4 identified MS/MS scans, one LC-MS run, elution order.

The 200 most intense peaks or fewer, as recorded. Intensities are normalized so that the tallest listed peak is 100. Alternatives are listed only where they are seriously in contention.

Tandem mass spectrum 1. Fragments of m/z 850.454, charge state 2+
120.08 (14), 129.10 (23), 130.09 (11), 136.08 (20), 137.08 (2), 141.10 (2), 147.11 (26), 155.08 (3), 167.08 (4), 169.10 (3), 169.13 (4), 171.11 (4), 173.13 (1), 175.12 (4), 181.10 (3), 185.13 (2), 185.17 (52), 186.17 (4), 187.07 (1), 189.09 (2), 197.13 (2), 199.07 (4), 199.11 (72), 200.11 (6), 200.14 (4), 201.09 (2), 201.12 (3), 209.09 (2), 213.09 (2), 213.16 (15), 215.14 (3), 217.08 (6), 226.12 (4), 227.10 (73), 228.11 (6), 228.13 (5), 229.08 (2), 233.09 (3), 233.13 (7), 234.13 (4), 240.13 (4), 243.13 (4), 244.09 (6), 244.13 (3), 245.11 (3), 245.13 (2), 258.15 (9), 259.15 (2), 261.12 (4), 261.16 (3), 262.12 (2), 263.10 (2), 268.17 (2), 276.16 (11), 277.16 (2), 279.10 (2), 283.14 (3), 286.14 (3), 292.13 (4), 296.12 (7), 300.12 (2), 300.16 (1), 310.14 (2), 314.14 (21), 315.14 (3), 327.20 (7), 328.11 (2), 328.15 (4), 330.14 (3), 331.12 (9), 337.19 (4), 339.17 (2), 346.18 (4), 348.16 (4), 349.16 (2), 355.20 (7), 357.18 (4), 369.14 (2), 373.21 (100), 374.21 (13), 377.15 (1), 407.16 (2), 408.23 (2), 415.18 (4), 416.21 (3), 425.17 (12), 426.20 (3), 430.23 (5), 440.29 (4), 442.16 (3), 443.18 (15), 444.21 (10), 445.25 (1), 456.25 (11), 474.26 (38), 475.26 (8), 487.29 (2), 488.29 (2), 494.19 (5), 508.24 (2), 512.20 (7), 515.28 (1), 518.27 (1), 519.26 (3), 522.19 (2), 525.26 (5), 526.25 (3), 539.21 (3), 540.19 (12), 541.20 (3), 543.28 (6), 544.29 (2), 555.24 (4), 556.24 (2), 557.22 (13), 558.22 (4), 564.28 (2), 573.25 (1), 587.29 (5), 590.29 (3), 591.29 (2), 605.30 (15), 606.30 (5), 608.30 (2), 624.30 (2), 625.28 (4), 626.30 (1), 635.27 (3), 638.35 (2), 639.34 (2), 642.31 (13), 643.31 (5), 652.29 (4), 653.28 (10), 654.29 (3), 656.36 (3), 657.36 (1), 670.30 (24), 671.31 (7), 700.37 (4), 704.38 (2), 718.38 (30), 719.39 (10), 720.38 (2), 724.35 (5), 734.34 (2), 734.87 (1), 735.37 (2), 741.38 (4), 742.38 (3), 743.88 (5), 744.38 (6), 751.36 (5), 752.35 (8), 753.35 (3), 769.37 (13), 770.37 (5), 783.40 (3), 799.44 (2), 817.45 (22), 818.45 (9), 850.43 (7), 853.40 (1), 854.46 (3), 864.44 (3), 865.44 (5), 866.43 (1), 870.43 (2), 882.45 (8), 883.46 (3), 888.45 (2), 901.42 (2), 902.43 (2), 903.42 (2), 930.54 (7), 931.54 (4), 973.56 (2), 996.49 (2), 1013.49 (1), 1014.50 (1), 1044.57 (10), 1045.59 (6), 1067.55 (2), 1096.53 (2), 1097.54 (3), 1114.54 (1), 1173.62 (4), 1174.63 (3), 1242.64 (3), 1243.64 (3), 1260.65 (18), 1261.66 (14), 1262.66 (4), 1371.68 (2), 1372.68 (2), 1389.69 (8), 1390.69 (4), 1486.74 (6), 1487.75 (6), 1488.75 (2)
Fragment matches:
147.11	y1 +K
276.16	y2 +E
373.21	y3 +P
474.26	y4 +T
605.30	y5 +M
718.38	y6 +L
817.45	y7 +V
930.54	y8 +L
1044.57	y9 +N
1173.62	y10 +E
1260.65	y11 +S
1389.69	y12 +E
1486.74	y13 +P
743.88	y13²⁺
213.16	b2 +IV
769.37	b7
882.45	b8 +L
129.10	y1-H2O
130.09	y1-NH3
258.15	y2-H2O
355.20	y3-H2O
456.25	y4-H2O
587.29	y5-H2O
700.37	y6-H2O
799.44	y7-H2O
1242.64	y11-H2O
1371.68	y12-H2O
1372.68	y12-NH3
734.87	y13-H2O²⁺
751.36	b7-H2O
752.35	b7-NH3
864.44	b8-H2O
865.44	b8-NH3
185.17	a2
741.38	a7
854.46	a8
169.13	int VP-CO
171.11	int TP-CO
181.10	int TP-H2O
189.09	int ES-CO
197.13	int VP
199.07	int ES-H2O
199.11	int TP
200.14	int NL-CO
209.09	int PE-H2O
217.08	int ES
227.10	int PE
228.13	int NL
233.09	int MT
244.09	int EN
245.13	int LM
296.12	int PES-H2O
310.14	int TPE-H2O
314.14	int PES
327.20	int NLV
328.15	int TPE
339.17	int ENL-H2O
346.18	int LMT
357.18	int ENL
440.29	int NLVL
443.18	int PESE
445.25	int VLMT
557.22	int PESEN
670.30	int PESENL
186.17	a2 M+1
200.11	int TP M+1
228.11	int PE M+1
259.15	y2-H2O M+1
277.16	y2 M+1
315.14	int PES M+1
374.21	y3 M+1
475.26	y4 M+1
558.22	int PESEN M+1
606.30	y5 M+1
671.31	int PESENL M+1
719.39	y6 M+1
720.38	y6 M+2
735.37	y13-H2O²⁺ M+1
742.38	a7 M+1
744.38	y13²⁺ M+1
753.35	b7-NH3 M+1
770.37	b7 M+1
818.45	y7 M+1
883.46	b8 M+1
931.54	y8 M+1
1045.59	y9 M+1
1174.63	y10 M+1
1243.64	y11-H2O M+1
1261.66	y11 M+1
1262.66	y11 M+2
1390.69	y12 M+1
1487.75	y13 M+1
1488.75	y13 M+2
Putative IDs:
1. IVPESENLVLMTPEK isolated at M+1 (confidence 0.99)

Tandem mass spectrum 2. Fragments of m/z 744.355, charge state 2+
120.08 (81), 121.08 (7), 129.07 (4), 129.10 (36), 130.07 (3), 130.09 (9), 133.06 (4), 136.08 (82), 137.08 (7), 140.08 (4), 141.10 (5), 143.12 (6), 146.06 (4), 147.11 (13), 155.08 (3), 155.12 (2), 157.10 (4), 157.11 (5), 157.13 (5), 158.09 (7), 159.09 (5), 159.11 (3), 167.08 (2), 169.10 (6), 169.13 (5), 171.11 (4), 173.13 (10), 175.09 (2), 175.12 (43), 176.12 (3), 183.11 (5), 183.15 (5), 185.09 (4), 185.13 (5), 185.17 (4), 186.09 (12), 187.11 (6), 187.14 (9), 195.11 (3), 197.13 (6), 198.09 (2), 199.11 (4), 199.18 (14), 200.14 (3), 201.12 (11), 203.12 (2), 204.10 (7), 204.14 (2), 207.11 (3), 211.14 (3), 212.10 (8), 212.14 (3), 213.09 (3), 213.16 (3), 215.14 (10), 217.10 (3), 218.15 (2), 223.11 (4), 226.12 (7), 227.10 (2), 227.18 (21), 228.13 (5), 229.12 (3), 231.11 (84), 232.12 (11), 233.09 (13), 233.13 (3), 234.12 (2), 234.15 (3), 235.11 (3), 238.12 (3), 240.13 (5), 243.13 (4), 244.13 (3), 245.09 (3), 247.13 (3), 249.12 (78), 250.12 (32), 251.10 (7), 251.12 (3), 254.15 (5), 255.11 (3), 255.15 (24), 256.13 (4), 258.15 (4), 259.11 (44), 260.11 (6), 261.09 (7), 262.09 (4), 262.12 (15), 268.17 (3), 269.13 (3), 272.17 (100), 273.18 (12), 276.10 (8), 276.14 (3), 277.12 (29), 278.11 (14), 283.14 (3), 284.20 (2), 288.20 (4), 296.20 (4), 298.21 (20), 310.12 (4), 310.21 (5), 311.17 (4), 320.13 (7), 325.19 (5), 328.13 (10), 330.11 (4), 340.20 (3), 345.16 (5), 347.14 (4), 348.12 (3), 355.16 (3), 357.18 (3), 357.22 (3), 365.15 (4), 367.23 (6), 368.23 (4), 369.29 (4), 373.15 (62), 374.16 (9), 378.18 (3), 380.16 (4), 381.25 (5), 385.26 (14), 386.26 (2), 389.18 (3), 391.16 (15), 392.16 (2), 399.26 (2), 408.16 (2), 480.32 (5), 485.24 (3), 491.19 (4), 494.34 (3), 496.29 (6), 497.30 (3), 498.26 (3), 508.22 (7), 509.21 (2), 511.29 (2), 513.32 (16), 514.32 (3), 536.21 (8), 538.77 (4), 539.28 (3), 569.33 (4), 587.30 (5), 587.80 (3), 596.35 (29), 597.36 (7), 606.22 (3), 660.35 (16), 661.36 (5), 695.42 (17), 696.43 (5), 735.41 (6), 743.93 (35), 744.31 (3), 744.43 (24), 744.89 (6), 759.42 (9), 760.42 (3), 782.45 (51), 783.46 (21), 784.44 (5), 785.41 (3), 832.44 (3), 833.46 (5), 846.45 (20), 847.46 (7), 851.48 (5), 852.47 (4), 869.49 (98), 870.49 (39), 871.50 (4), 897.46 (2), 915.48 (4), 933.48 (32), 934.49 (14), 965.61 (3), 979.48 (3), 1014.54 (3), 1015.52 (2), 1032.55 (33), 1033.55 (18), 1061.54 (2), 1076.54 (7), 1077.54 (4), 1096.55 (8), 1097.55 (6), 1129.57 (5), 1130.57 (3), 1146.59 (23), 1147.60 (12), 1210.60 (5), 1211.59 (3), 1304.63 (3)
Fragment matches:
175.12	y1 +R
272.17	y2 +P
385.26	y3 +I
513.32	y4 +Q
660.35	y5 +M(+15.99)
759.42	y6 +V
846.45	y7 +S
933.48	y8 +S
1096.55	y9 +Y
1210.60	y10 +N
277.12	b2 +EF
391.16	b3 +N
157.11	y1-H2O
158.09	y1-NH3
255.15	y2-NH3
368.23	y3-NH3
496.29	y4-NH3
596.35	y5-CH4SO
695.42	y6-CH4SO
782.45	y7-CH4SO
869.49	y8-CH4SO
915.48	y8-H2O
1032.55	y9-CH4SO
1146.59	y10-CH4SO
259.11	b2-H2O
373.15	b3-H2O
536.21	b4-H2O
249.12	a2
159.11	int SV-CO
169.10	int SV-H2O
183.15	int IP-CO
187.11	int SV
211.14	int IP
223.11	int YS-CO
233.09	int YS-H2O
234.12	int FN-CO
250.12	int NY-CO
251.10	int YS
262.12	int FN
276.10	int M(+15.99)Q
278.11	int NY
347.14	int NYS-H2O
365.15	int NYS
389.18	int M(+15.99)QI
120.08	immonium F
136.08	immonium Y
121.08	immonium F M+1
137.08	immonium Y M+1
176.12	y1 M+1
251.12	int NY-CO M+1
260.11	b2-H2O M+1
273.18	y2 M+1
374.16	b3-H2O M+1
386.26	y3 M+1
392.16	b3 M+1
497.30	y4-NH3 M+1
514.32	y4 M+1
597.36	y5-CH4SO M+1
661.36	y5 M+1
696.43	y6-CH4SO M+1
760.42	y6 M+1
783.46	y7-CH4SO M+1
847.46	y7 M+1
870.49	y8-CH4SO M+1
871.50	y8-CH4SO M+2
934.49	y8 M+1
1033.55	y9-CH4SO M+1
1097.55	y9 M+1
1147.60	y10-CH4SO M+1
Putative IDs:
1. EFNYSSVM(+15.99)QIPR isolated at M+1 (confidence 0.99)

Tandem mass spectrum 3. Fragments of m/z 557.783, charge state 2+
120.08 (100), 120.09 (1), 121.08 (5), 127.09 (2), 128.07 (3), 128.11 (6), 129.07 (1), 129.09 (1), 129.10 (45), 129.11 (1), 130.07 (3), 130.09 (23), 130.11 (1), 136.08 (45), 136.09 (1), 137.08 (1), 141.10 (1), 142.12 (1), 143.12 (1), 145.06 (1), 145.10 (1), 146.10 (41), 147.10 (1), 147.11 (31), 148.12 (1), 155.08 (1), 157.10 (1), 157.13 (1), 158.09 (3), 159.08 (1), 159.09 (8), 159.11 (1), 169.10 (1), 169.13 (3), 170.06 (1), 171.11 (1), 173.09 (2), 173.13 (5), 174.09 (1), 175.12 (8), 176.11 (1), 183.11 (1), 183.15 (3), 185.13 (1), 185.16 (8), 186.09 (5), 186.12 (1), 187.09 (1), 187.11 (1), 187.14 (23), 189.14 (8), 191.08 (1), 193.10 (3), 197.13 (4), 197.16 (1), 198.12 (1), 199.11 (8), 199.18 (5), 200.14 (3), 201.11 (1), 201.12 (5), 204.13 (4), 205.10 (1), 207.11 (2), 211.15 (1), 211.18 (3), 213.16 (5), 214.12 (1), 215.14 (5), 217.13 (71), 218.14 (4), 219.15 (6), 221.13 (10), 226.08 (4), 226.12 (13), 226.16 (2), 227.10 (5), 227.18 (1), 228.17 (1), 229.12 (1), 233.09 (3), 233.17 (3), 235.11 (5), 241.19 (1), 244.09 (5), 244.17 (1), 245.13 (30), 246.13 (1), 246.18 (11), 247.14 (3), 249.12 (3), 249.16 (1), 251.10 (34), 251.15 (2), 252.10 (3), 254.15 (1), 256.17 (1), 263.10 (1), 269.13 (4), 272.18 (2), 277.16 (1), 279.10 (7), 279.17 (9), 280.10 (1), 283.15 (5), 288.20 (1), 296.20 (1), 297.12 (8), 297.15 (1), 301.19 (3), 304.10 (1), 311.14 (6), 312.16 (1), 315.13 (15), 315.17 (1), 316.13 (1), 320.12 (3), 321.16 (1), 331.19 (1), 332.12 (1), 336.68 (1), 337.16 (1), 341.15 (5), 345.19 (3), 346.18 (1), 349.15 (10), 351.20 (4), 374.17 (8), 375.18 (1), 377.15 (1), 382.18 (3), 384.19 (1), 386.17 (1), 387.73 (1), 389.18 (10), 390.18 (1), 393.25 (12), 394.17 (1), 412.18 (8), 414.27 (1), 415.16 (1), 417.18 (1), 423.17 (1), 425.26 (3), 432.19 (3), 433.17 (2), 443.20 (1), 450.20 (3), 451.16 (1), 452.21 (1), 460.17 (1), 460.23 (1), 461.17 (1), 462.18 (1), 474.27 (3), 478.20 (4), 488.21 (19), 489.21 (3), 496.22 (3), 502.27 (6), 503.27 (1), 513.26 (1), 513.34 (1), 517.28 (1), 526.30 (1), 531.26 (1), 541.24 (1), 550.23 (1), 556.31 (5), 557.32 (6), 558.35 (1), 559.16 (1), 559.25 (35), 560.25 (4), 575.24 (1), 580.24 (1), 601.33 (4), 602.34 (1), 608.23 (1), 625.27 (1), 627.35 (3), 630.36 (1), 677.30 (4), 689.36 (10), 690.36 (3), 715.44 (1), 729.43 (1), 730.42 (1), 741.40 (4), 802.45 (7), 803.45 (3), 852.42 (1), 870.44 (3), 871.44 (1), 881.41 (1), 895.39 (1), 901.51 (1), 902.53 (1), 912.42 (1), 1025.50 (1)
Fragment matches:
147.11	y1 +K
246.18	y2 +V
393.25	y3 +F
627.35	y5 +AY
741.40	y6 +N
870.44	y7 +E
174.09	b1 +(+26.02)-F
245.13	b2 +A
374.17	b3 +E
488.21	b4 +N
129.10	y1-H2O
130.09	y1-NH3
228.17	y2-H2O
852.42	y7-H2O
541.24	b5-H2O
146.10	a1
217.13	a2
346.18	a3
158.09	int NA-CO
186.09	int NA
207.11	int AY-CO
219.15	int FV-CO
226.08	int EN-H2O
235.11	int AY
244.09	int EN
247.14	int FV
283.15	int YF-CO
297.12	int AEN-H2O
311.14	int YF
315.13	int AEN
349.15	int NAY
382.18	int AYF
386.17	int AENA
478.20	int ENAY
496.22	int NAYF
120.08	immonium F
136.08	immonium Y
121.08	immonium F M+1
137.08	immonium Y M+1
147.10	a1 M+1
148.12	y1 M+1
218.14	a2 M+1
246.13	b2 M+1
316.13	int AEN M+1
375.18	b3 M+1
489.21	b4 M+1
871.44	y7 M+1
Putative IDs:
1. (+26.02)-FAENAYFVK (confidence 0.90)

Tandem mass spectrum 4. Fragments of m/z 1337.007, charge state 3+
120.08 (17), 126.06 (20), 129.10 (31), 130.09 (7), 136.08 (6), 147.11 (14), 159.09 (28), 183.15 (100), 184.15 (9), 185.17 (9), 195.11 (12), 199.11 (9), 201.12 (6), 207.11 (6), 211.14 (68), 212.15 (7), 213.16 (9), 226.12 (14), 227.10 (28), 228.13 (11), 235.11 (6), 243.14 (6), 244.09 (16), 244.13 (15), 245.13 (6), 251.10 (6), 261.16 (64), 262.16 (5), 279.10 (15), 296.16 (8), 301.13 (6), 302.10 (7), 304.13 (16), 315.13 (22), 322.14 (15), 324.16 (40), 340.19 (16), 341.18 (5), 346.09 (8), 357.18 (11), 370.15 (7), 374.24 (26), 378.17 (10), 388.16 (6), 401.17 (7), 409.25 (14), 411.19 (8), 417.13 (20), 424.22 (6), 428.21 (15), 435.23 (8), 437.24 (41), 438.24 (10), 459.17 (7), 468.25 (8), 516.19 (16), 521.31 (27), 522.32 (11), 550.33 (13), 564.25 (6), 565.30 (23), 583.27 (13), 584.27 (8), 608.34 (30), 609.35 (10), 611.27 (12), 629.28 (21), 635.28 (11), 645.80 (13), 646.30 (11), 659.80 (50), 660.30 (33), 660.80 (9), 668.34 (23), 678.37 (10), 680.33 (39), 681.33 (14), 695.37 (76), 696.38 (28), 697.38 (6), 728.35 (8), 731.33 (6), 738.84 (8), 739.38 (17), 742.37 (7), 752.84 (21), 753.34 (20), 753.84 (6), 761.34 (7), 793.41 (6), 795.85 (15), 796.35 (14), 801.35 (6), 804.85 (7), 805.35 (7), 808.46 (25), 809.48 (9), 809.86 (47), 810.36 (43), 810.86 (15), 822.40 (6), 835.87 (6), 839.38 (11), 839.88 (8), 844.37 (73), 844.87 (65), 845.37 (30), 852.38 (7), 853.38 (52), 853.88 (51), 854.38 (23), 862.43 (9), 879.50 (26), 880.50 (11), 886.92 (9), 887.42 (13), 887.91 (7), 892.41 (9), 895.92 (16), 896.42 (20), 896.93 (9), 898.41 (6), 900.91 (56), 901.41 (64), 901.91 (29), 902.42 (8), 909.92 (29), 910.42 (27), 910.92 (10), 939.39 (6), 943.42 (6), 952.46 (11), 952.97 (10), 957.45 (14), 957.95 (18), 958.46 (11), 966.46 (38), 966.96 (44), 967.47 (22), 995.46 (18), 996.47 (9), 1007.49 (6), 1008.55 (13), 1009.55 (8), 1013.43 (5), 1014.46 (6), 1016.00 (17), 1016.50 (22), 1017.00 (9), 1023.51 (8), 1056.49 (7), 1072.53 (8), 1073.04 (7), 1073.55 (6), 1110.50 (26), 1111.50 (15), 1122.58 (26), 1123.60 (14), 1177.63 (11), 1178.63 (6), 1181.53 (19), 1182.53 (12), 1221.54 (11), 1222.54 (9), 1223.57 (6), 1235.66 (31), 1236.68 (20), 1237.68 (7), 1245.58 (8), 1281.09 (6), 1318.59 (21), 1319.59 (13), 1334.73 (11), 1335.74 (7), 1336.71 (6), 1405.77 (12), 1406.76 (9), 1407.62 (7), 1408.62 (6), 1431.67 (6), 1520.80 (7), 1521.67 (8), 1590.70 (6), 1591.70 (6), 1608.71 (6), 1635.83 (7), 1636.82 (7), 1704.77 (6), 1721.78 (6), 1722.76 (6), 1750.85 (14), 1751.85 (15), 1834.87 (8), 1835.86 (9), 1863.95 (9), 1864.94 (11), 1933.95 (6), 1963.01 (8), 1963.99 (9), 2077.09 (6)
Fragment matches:
147.11	y1 +K
261.16	y2 +N
374.24	y3 +L
521.31	y4 +F
608.34	y5 +S
695.37	y6 +S
808.46	y7 +I
879.50	y8 +A
1122.58	y10 +NE
1235.66	y11 +L
1334.73	y12 +V
1405.77	y13 +A
1520.80	y14 +D
1635.83	y15 +D
1750.85	y16 +D
1863.95	y17 +I
1963.01	y18 +V
211.14	b2 +IP
437.24	b4 +PE
550.33	b5 +L
793.41	b7 +QD
1223.57	b11
1431.67	b13 +AH
909.92	b16²⁺ +WNS
966.46	b17²⁺ +I
1072.53	b19²⁺ +IV
129.10	y1-H2O
130.09	y1-NH3
243.14	y2-H2O
244.13	y2-NH3
296.16	y5-NH3²⁺
862.43	b8-H2O
900.91	b16-H2O²⁺
957.45	b17-H2O²⁺
1864.94	b34-H2O²⁺
183.15	a2
409.25	a4
185.17	int IV-CO
195.11	int PP
199.11	int PE-CO
201.12	int SL
207.11	int SF-CO
213.16	int IV
227.10	int PE
228.13	int LN
235.11	int SF
244.09	int QD
301.13	int WN
302.10	int DDA
304.13	int SSF-H2O
315.13	int NEA
322.14	int SSF
324.16	int PPE
340.19	int PEL
346.09	int DDD
357.18	int LQD
370.15	int WNS-H2O
388.16	int WNS
401.17	int DDAV
417.13	int DDDA
435.23	int ISSF
459.17	int IDDD
565.30	int PPELQ
583.27	int PELQD
680.33	int PPELQD
120.08	immonium F
159.09	immonium W
184.15	a2 M+1
212.15	b2 M+1
262.16	y2 M+1
438.24	b4 M+1
609.35	y5 M+1
681.33	int PPELQD M+1
696.38	y6 M+1
697.38	y6 M+2
880.50	y8 M+1
901.41	b16-H2O²⁺ M+1
901.91	b16-H2O²⁺ M+2
902.42	b16-H2O²⁺ M+3
910.42	b16²⁺ M+1
910.92	b16²⁺ M+2
957.95	b17-H2O²⁺ M+1
958.46	b17-H2O²⁺ M+2
966.96	b17²⁺ M+1
967.47	b17²⁺ M+2
1073.04	b19²⁺ M+1
1073.55	b19²⁺ M+2
1236.68	y11 M+1
1237.68	y11 M+2
1335.74	y12 M+1
1406.76	y13 M+1
1636.82	y15 M+1
1751.85	y16 M+1
Putative IDs:
1. IPPELQDSLDDAHWNSIIVIDDDAVLNEAISSFLNK isolated at M+2 (confidence 0.99)

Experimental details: Organism(s): Treponema denticola ATCC 35405. Conditions of this sample: strain: ATCC 35405. Digestion protease: trypsin. MS2 spectra: HCD, acquired on Q Exactive.